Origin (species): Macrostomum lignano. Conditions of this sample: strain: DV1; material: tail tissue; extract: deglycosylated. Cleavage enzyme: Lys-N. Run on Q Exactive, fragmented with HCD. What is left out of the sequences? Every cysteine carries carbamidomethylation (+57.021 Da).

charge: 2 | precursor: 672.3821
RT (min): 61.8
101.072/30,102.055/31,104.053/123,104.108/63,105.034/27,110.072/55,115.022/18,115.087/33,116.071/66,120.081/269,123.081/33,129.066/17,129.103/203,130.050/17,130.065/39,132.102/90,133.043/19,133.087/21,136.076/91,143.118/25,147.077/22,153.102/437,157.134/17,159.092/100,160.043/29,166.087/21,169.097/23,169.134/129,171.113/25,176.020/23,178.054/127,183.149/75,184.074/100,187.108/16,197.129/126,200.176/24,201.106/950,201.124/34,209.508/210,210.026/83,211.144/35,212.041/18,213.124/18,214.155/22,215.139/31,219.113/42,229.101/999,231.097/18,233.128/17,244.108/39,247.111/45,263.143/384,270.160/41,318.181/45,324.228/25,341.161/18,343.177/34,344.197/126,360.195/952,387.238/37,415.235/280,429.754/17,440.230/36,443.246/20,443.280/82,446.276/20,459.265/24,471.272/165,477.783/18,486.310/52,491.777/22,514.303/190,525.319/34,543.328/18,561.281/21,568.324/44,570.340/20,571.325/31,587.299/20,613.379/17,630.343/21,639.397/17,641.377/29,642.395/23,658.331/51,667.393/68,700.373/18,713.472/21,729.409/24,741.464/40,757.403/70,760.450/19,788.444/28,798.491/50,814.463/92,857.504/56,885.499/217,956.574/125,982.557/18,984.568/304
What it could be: {"KVGWPVFAVPMI": 0.99}
Modified residues: none | Theoretical neutral mass: 1342.7472 Da | Matched intensity: 42% | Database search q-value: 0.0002 | Precursor neutral mass: 1342.750 Da | Residues the ladder does not order: K1-W4
Ions assigned:
132.102 → y1
263.143 → y2
360.195 → y3
459.265 → y4
471.272 → b4
568.324 → b5
667.393 → b6
814.463 → b7
885.499 → b8
984.568 → b9
211.144 → b2-17
200.176 → a2
443.280 → a4
639.397 → a6
857.504 → a8
956.574 → a9
318.181 → int. VFA
341.161 → int. GWP
343.177 → int. VGW
344.197 → int. PVF
415.235 → int. PVFA
440.230 → int. VGWP
514.303 → int. PVFAV
104.053 → immonium M
120.081 → immonium F
159.092 → immonium W